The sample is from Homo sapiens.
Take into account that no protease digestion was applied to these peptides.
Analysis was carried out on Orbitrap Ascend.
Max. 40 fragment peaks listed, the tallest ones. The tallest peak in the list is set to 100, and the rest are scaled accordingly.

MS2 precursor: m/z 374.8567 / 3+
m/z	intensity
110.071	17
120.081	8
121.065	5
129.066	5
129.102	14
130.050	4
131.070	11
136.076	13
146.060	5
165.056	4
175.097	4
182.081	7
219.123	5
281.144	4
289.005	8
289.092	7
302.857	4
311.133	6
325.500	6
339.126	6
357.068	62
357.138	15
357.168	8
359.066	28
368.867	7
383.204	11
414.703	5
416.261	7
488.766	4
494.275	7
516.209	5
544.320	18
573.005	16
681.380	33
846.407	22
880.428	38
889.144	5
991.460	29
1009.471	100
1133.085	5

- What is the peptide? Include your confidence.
  LEDRDGRVY, 0.99

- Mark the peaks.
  [(136.076, "Imm-Y"), (182.081, "y1+"), (383.204, "y6++"), (494.275, "y4+"), (516.209, "EDRD internal"), (880.428, "y7+"), (991.460, "y8-H2O+"), (1009.471, "y8+")]

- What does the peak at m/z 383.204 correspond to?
  m/z 383.204 is due to y6++, that is, the last 6 residues (RDGRVY), charge 2+.

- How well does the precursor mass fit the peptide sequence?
  Using the theoretical m/z of 374.8561, one obtains an error of +1.5 ppm.

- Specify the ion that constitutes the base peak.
  m/z: 1009.471 | Ion: y8+ | Description: the last 8 residues (EDRDGRVY), charge 1+

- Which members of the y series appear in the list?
  y1, y4, y6, y7 and y8.